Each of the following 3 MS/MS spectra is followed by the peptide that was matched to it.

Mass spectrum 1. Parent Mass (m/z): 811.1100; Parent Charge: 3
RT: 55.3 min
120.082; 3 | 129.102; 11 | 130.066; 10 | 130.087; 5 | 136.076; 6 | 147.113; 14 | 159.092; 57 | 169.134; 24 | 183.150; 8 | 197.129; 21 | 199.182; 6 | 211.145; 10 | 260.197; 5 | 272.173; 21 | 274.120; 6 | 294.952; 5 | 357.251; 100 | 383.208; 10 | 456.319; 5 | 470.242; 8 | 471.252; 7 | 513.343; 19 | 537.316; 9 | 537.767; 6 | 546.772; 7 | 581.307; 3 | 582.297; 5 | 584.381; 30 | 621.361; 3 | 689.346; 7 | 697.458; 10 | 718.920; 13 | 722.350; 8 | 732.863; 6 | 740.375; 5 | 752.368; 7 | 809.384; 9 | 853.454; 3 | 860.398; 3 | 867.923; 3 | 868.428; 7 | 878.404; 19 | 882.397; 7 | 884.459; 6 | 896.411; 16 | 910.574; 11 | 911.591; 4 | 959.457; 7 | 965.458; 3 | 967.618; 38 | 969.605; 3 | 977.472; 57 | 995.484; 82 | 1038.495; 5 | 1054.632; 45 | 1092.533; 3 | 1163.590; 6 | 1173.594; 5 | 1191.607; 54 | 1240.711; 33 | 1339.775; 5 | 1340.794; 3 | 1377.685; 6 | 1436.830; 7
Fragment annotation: y1-18 129.102, y1-17 130.087, y1 147.113, Imm-W 159.092, int(VP-28) 169.134, int(PL-28) 183.150, int(VP) 197.129, a2 199.182, int(PL) 211.145, y2 260.197, int(WS) 274.120, y3 357.251, int(PVW) 383.208, y4 456.319, int(PVWS) 470.242, y5 513.343, b11-18^2 537.767, b11^2 546.772, y6 584.381, b13^2 689.346, y7 697.458, y14^2 718.920, b7 722.350, b14^2 732.863, b15-18^2 752.368, b8 809.384, b17^2 867.923, b17^2 isotope 868.428, b9-18 878.404, b9 896.411, y9 910.574, b10-18 977.472, b10 995.484, y11 1054.632, b11 1092.533, b12-18 1173.594, b12 1191.607, y12 1240.711, y13 1339.775, b13 1377.685, y14 1436.830
Hits:
#1 ILGEHGDSSVPVWSGVNIAGVPLK (very strong, 99%)
Mods: none
Matched intensity: 82%

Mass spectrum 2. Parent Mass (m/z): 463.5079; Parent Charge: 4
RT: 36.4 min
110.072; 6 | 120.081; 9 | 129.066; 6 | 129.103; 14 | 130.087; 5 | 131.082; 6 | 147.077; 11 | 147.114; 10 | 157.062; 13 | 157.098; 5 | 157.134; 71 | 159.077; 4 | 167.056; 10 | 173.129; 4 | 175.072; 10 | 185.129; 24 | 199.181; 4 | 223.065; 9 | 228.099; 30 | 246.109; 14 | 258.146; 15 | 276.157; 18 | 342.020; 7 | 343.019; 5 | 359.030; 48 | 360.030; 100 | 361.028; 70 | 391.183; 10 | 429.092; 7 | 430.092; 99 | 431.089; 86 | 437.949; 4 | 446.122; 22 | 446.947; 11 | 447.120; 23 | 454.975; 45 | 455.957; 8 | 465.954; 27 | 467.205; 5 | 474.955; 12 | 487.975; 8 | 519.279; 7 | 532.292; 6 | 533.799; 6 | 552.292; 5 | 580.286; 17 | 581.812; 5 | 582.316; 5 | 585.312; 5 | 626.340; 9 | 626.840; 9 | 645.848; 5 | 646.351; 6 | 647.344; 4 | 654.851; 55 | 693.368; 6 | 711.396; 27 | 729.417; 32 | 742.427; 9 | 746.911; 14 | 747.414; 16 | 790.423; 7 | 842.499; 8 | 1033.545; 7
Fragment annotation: Imm-H 110.072, y1-18 129.103, y1-17 130.087, y1 147.114, a2 157.134, b2 185.129, int(SSA-18) 228.099, int(SSA) 246.109, y2-18 258.146, y2 276.157, y3 391.183, y4 519.279, y9^2 533.799, y11^2 626.340, y11^2 isotope 626.840, y12-18^2 645.848, y12-18^2 isotope 646.351, y12^2 654.851, y13^2 711.396, y6 729.417, y14^2 746.911, y14^2 isotope 747.414, y15^2 790.423, y7 842.499
Hits:
#1 ALSSALGGQSHLPIKDEK (very strong, 99%)
Mods: none
Matched intensity: 36%
Source protein: Transducin-like enhancer protein 4 (TLE4, Q04727)

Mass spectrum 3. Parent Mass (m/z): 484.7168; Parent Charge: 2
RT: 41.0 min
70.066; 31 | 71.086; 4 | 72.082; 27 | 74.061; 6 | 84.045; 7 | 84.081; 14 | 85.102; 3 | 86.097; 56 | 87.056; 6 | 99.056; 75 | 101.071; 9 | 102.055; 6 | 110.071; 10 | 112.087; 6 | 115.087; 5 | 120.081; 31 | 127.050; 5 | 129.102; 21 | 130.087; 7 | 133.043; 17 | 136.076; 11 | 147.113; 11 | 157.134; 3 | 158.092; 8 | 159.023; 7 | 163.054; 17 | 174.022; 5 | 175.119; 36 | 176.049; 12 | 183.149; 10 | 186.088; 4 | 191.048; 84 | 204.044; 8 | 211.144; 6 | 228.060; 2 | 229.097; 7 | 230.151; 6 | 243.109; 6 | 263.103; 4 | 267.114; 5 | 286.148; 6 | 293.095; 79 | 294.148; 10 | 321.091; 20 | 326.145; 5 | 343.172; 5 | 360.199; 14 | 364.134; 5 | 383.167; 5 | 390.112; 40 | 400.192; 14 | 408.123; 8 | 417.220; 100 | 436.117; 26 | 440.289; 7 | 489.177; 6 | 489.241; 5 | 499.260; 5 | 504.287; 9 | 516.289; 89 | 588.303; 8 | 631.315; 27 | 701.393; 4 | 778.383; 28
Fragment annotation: Imm-V 72.082, Imm-Q-17 84.045, Imm-Q 101.071, Imm-R-17 112.087, Imm-F 120.081, y1-17 158.092, a1 163.054, y1 175.119, int(GQ) 186.088, b1 191.048, int(GGQ) 243.109, int(FD) 263.103, y2-17 286.148, y3-17 343.172, y3 360.199, y4-17 400.192, y4 417.220, y5-17 499.260, y5 516.289, y6 631.315, y7 778.383
Hits:
#1 [Carbamyl]-M[Oxidation]FDVGGQR (very strong, 99%)
Mods: carbamylation on the N-terminus and oxidation on M1
Matched intensity: 47%

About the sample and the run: organism=Homo sapiens. Fragmentation was carried out by HCD.